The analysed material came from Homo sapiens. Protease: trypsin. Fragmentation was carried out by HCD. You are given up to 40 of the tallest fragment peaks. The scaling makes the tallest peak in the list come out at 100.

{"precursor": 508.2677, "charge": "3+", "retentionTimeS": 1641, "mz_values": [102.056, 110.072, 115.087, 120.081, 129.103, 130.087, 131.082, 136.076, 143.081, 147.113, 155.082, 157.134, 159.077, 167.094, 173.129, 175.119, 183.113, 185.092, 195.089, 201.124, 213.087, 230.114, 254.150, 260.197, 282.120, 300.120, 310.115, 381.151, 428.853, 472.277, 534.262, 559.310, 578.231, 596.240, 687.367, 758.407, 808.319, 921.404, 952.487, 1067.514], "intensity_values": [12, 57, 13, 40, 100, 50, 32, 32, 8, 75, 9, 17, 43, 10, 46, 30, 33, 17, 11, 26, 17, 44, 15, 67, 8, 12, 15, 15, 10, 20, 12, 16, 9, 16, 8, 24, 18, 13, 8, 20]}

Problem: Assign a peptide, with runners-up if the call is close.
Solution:
- ISAALN[Deamidated]GHAQSPDIK	99%

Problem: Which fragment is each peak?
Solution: y1 147.113; y2 260.197; y4 472.277; y5 559.310; y6 687.367; y7 758.407; y9 952.487; y10 1067.514; y10++ 534.262; b2 201.124; y1-H2O 129.103; y1-NH3 130.087; b2-H2O 183.113; b3-H2O 254.150; a2 173.129; int(AA-CO) 115.087; int(SA-CO) 131.082; int(AA) 143.081; int(SA) 159.077; int(GH-CO) 167.094; int(SP) 185.092; int(GH) 195.089; int(PD) 213.087; int(SAA) 230.114; int(SPD) 300.120; int(N[Deamidated]GH) 310.115; int(N[Deamidated]GHA) 381.151; immonium H 110.072

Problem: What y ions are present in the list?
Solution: y1, y2, y4, y5, y6, y7, y9 and y10.

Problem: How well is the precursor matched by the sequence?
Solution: The calculated m/z comes out at 508.2669, for an error of +1.7 ppm.

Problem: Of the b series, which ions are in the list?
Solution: b2.